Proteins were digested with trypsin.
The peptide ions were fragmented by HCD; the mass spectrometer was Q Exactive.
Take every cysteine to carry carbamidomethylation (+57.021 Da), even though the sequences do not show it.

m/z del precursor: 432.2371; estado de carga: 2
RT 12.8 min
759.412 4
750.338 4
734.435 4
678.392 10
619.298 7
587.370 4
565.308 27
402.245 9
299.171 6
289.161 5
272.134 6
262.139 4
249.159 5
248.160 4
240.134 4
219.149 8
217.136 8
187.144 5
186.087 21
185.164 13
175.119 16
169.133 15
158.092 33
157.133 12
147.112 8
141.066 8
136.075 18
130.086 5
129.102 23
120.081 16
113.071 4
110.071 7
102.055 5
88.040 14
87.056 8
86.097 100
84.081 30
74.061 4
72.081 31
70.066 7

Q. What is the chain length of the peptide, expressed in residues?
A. Its length is 7 residues.

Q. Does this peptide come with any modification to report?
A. No.

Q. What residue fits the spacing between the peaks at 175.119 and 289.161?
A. The two peaks differ by 114.042; this matches asparagine (N), residue mass 114.043.

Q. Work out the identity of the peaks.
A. 86.097 is immonium L/I; 87.056 is a1; 136.075 is immonium Y; 158.092 is a2; 175.119 is y1; 186.087 is b2; 272.134 is y2-NH3; 289.161 is y2; 299.171 is b3; 402.245 is y3; 565.308 is y4; 678.392 is y5

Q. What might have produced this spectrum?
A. NAIYINR, probability 0.90

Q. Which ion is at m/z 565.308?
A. m/z 565.308 is labelled y4, which refers to the last 4 residues (YINR), charge 1+.